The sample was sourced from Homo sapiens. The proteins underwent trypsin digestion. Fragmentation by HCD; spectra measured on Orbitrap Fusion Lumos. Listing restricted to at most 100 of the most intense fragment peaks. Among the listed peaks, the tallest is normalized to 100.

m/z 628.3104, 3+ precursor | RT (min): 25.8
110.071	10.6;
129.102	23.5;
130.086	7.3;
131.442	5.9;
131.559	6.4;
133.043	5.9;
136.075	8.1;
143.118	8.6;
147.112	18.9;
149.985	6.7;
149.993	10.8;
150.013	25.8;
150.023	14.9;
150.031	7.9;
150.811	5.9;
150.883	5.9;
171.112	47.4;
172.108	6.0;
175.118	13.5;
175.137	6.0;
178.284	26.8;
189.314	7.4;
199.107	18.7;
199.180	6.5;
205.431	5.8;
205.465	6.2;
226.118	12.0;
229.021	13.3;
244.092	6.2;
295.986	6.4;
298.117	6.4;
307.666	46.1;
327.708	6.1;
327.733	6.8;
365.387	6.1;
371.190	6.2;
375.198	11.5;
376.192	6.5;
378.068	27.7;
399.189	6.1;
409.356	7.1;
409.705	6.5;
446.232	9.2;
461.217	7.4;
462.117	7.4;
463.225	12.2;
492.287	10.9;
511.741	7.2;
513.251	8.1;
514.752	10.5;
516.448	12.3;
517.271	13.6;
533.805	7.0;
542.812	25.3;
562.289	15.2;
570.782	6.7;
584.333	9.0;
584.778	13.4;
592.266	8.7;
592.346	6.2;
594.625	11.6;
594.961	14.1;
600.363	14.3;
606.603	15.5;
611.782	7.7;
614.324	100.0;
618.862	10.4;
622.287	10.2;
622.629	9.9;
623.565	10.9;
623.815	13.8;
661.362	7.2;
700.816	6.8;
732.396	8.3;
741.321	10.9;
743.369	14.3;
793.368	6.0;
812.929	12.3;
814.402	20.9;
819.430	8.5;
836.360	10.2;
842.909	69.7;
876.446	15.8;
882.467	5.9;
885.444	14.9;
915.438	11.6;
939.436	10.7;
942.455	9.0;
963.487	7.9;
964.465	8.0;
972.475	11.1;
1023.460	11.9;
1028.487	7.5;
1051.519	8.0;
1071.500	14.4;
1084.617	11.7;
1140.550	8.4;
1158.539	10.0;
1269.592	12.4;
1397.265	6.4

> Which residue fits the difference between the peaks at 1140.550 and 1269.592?
The residue mass of glutamate (E) is 129.043, which matches the gap of 129.042.

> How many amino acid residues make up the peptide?
It has 19 residues.

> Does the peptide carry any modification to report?
No, nothing to report.

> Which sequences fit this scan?
TPPDSVKDASAAEPAAAER
Estimated probability: 99%

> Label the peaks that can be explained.
614.32 = y6, 842.91 = y17++, 171.11 = a2, 307.67 = y6++, 814.40 = y8, 199.11 = b2, 885.44 = y9, 743.37 = y7, 594.96 = y18+++ isotope, 517.27 = y5, 175.12 = y1, 1269.59 = b13, 594.63 = y18+++, 375.20 = y3, 972.48 = y10, 1158.54 = y12, 622.63 = precursor-NH3+++, 446.23 = y4, 1140.55 = b12, 513.25 = y11-H2O++, 570.78 = b12++, 399.19 = y8-NH3++